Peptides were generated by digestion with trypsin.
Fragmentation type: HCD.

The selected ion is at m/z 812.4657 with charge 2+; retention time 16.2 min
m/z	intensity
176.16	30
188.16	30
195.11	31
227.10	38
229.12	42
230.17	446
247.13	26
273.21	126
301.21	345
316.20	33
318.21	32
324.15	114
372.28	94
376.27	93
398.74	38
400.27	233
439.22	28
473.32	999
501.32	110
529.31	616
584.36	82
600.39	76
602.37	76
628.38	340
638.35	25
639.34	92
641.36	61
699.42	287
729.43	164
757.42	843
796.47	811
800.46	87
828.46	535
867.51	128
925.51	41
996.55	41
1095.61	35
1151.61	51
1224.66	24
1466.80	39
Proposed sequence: [TMT6plex]-AVEVEAPPEPK[TMT6plex] (confidence 99%)
PTMs: a TMT 6/10/11-plex tag on the N-terminus and a TMT 6/10/11-plex tag on K11
Chemical formula: C68[13C]8H124N14[15N]2O22
Calculated monoisotopic mass: 1622.9285 Da
Share of listed intensity explained: 95%
Cleavages seen: 10 of 10
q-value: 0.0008
Neutral mass: 1622.917 Da
Marked peaks:
195.11 → int. PP
227.10 → int. PE
229.12 → int. VE
230.17 → whole tag
273.21 → a1
301.21 → b1
324.15 → int. PPE
372.28 → a2
376.27 → y1
398.74 → y5^2
400.27 → b2
473.32 → y2
501.32 → a3
529.31 → b3
584.36 → y3-18
600.39 → a4
602.37 → y3
628.38 → b4
699.42 → y4
729.43 → a5
757.42 → b5
796.47 → y5
800.46 → a6
828.46 → b6
867.51 → y6
925.51 → b7
996.55 → y7
1095.61 → y8
1151.61 → b9
1224.66 → y9